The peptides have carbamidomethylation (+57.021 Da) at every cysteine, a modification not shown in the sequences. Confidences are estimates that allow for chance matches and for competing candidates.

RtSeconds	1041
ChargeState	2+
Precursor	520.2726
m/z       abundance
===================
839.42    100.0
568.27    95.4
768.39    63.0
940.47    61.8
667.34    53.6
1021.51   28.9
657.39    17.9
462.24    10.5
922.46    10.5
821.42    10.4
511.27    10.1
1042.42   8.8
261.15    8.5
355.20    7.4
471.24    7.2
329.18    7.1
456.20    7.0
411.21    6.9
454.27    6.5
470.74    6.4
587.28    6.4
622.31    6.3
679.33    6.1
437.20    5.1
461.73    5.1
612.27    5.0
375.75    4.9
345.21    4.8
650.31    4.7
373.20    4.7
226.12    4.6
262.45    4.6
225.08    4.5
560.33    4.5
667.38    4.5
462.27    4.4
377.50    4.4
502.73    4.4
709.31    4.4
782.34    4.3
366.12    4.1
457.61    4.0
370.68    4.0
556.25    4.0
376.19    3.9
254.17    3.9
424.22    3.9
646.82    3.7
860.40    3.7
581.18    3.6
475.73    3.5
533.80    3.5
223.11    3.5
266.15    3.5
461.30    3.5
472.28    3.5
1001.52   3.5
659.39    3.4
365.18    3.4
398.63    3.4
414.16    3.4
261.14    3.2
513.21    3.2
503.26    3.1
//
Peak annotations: y2 +NK (261.15) | y3 +Y (424.22) | y5 +GS (568.27) | y6 +V (667.34) | y7 +T (768.39) | y8 +A (839.42) | y9 +T (940.47) | y9^2+ (470.74) | b4 (373.20) | b5 +V (472.28) | y6-NH3 (650.31) | y8-H2O (821.42) | y8-H2O^2+ (411.21) | y9-H2O (922.46) | y9-H2O^2+ (461.73) | b4-H2O (355.20) | b5-H2O (454.27) | a4 (345.21) | parent-H2O^2+ (511.27) | y9^2+ M+1 (471.24)
Candidate peptides:
* VTATVGSYNK (firm)
Calculated mass: 1038.5346 Da
Precursor error: -3.8 ppm
Bond coverage: 7 of 9
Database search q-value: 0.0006
Protein match: TonB dependent receptor (CCNA_02743, A0A0H3C9W4)
Position in protein: 184-193
Protein's organism: Caulobacter vibrioides
Precursor neutral mass: 1038.531 Da
Order not shown by the fragments: G6-S7, N9-K10

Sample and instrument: The sample is from Caulobacter vibrioides NA1000. The sample: strain: NA1000; medium: PYE. The digestion used trypsin. These spectra were measured on timsTOF Pro.